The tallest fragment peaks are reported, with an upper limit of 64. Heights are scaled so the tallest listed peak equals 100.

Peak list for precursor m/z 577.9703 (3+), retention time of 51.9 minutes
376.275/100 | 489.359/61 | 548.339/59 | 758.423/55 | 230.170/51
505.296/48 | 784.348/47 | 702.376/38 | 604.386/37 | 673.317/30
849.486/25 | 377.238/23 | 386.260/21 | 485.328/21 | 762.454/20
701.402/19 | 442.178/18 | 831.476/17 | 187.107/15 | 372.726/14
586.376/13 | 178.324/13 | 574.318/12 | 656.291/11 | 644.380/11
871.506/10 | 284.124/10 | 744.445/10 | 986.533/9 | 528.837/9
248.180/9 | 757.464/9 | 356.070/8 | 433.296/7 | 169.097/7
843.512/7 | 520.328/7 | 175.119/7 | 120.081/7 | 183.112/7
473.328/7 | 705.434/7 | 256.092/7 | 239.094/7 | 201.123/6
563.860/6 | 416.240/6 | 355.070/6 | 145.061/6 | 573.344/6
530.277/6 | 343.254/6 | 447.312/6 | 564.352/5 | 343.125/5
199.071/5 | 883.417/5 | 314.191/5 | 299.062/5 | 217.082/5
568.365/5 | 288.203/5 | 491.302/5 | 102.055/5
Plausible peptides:
- (tmt)-FQC(triox)QVSGTDLK(tmt) 0.90
PTMs: a TMT 6/10/11-plex tag on the N-terminus, trioxidation on C3 and a TMT 6/10/11-plex tag on K11
Calculated mass: 1730.8915 Da
Error: -1.4 ppm
Cleavages seen: 10 of 10
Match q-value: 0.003
Assigned peaks: imm. F 120.081, internal SG 145.061, internal VS-H2O 169.097, internal VS 187.107, internal TD-H2O 199.071, internal TD 217.082, whole tag 230.170, y(5)-H2O++ 372.726, y(1) 376.275, b(1) 377.238, y(6)-H2O++ 416.240, y(2) 489.359, b(2) 505.296, y(3)-H2O 586.376, y(3) 604.386, b(3) 656.291, y(4) 705.434, y(5)-H2O 744.445, y(5) 762.454, b(4) 784.348, y(6)-H2O 831.476, y(6) 849.486, b(5) 883.417

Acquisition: Sample origin: Mus musculus. Experimental condition: strain: C57BL/6J; material: quadriceps muscle; extract: TiO2 phosphopeptide enrichment (acetyl-lysine flow-through); sex: female; mixed groups: young, aged, aged + Corylin, pooled reference. Proteins were digested with trypsin. Analysis was carried out on Orbitrap Fusion Lumos.